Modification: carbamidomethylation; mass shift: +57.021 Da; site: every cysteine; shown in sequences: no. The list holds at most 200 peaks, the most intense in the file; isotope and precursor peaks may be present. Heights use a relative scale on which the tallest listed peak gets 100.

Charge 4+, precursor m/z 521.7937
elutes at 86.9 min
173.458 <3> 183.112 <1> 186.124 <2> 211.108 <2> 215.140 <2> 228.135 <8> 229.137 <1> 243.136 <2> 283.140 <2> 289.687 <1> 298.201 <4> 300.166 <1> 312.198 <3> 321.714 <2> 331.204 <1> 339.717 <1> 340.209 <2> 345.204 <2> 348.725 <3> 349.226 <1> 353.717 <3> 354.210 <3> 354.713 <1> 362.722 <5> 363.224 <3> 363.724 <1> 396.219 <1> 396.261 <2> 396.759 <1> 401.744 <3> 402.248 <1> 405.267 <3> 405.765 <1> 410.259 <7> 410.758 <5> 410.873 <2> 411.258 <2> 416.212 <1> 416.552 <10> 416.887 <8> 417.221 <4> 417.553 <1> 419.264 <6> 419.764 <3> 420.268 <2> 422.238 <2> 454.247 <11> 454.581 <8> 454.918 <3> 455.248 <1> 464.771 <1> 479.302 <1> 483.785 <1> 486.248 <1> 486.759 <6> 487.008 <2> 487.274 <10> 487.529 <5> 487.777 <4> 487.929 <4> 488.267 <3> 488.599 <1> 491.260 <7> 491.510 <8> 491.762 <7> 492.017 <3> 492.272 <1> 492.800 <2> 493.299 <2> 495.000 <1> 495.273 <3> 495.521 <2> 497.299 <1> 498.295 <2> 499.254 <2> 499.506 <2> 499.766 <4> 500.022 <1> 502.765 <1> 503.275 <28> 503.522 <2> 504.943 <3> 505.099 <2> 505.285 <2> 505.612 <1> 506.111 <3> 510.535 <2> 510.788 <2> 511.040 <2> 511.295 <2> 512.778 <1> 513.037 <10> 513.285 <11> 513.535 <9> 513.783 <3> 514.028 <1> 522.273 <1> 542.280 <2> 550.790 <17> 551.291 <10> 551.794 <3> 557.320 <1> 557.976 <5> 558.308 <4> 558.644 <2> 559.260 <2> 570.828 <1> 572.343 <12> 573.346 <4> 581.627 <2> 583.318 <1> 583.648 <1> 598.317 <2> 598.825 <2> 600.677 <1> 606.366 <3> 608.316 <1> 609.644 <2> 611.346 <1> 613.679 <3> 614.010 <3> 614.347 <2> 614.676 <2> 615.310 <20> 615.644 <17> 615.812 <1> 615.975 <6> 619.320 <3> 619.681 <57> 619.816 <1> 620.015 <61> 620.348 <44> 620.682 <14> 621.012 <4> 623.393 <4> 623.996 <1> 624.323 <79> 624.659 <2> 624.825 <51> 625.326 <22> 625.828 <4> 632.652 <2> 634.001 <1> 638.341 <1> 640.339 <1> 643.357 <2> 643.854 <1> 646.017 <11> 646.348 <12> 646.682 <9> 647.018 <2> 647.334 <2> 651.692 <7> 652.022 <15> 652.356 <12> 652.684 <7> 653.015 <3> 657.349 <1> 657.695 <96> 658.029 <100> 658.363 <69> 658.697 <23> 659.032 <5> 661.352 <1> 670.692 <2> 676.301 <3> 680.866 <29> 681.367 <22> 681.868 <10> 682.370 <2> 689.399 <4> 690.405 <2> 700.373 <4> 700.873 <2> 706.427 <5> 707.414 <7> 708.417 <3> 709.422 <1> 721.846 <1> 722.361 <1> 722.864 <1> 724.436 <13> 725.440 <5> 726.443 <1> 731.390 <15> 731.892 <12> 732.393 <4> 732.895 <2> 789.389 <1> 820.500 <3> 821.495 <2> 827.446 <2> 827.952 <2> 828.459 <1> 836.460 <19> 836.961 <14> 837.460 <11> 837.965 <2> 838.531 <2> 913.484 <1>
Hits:
1) INGKPITIFQERDPTNIK (almost certain)
Cleavages seen: 11 of 17
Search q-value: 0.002
Termini: one end was not made by the enzyme
Order not shown by the fragments: P5-I6, R12-D13, P14-K18
Fragment matches: internal GK at 186.124, b2-NH3 at 211.108, internal IT at 215.140, b2 at 228.135, b2 isotope at 229.137, internal NGK at 300.166, b6++ at 312.198, b7-H2O++ at 353.717, b7-NH3++ at 354.210, b7-NH3++ isotope at 354.713, b7++ at 362.722, b7++ isotope at 363.224, b7++ 2nd isotope at 363.724, internal GKPI at 396.261, b8-H2O++ at 410.259, b8-H2O++ isotope at 410.758, b8-H2O++ 2nd isotope at 411.258, y10+++ at 416.552, y10+++ isotope at 416.887, y10+++ 2nd isotope at 417.221, y10+++ 3rd isotope at 417.553, b8++ at 419.264, b8++ isotope at 419.764, b8++ 2nd isotope at 420.268, y7++ at 422.238, y11+++ at 454.247, y11+++ isotope at 454.581, y11+++ 2nd isotope at 454.918, y8++ at 486.759, y12+++ at 487.929, y12+++ isotope at 488.267, y12+++ 2nd isotope at 488.599, b9++ at 492.800, b9++ isotope at 493.299, b13+++ at 504.943, y9-NH3++ at 542.280, y9++ at 550.790, y9++ isotope at 551.291, y9++ 2nd isotope at 551.794, y14+++ at 557.976, y14+++ isotope at 558.308, y14+++ 2nd isotope at 558.644, y5 at 572.343, y5 isotope at 573.346, y15+++ at 600.677, b6-NH3 at 606.366, y16+++ at 619.681, y16+++ isotope at 620.015, y16+++ 2nd isotope at 620.348, y16+++ 3rd isotope at 620.682, b6 at 623.393, y10++ at 624.323, y10++ isotope at 624.825, y10++ 2nd isotope at 625.326, y10++ 3rd isotope at 625.828, y17+++ at 657.695, y17+++ isotope at 658.029, y17+++ 2nd isotope at 658.363, y17+++ 3rd isotope at 658.697, y11++ at 680.866, y11++ isotope at 681.367, y11++ 2nd isotope at 681.868, y11++ 3rd isotope at 682.370, b7-H2O at 706.427, b7-NH3 at 707.414, b7-NH3 isotope at 708.417, b7-NH3 2nd isotope at 709.422, b7 at 724.436, b7 isotope at 725.440, b7 2nd isotope at 726.443, y12++ at 731.390, y12++ isotope at 731.892, y12++ 2nd isotope at 732.393, y12++ 3rd isotope at 732.895, b8-NH3 at 820.500, y14-H2O++ at 827.446, y14-H2O++ isotope at 827.952, y14-H2O++ 2nd isotope at 828.459, y14++ at 836.460, y14++ isotope at 836.961, y14++ 2nd isotope at 837.460, y14++ 3rd isotope at 837.965

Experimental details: The biological source of the sample is Mus musculus. Conditions of this sample: run type: fraction series; strain: C57BL/6; material: cerebellum; extract: synaptosome fraction; treatment: DSSO cross-linking; fraction: SCX fraction 18. Protease: trypsin. Tandem mass spectra were obtained on LTQ Orbitrap Elite by means of CID fragmentation.